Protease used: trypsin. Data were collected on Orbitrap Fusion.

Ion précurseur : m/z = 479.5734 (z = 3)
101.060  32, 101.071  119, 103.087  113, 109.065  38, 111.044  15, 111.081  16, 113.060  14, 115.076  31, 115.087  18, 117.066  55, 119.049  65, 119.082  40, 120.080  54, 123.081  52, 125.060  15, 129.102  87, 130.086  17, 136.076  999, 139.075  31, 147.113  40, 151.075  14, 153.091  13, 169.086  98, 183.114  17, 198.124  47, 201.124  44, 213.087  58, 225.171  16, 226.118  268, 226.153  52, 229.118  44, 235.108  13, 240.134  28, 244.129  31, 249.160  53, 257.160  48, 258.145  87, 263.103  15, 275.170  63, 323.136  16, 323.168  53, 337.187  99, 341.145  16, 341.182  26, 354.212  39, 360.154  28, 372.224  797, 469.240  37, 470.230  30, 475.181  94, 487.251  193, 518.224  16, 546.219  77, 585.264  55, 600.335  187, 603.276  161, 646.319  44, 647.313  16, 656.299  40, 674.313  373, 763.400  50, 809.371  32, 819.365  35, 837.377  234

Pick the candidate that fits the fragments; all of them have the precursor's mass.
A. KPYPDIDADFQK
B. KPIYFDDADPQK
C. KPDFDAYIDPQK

C, sequence KPDFDAYIDPQK. Totals of matched b and y ions: 3 for A, 6 for B and 12 for C.

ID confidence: 0.99
Fragment assignments:
101.071 → imm Q
120.080 → imm F
129.102 → y1-H2O
130.086 → y1-NH3
136.076 → imm Y
147.113 → y1
198.124 → internal PQ-CO
201.124 → internal ID-CO
213.087 → internal PD
226.118 → internal PQ
226.153 → b2
229.118 → internal ID
235.108 → internal AY
244.129 → y4²⁺
257.160 → y2-H2O
258.145 → y2-NH3
263.103 → internal DF
275.170 → y2
323.168 → b3-H2O
341.145 → internal DPQ
341.182 → b3
354.212 → y3-H2O
360.154 → internal PDF
372.224 → y3
469.240 → y4-H2O
475.181 → internal PDFD
487.251 → y4
546.219 → internal PDFDA
585.264 → b5-H2O
600.335 → y5
603.276 → b5
646.319 → a6
656.299 → b6-H2O
674.313 → b6
763.400 → y6
819.365 → b7-H2O
837.377 → b7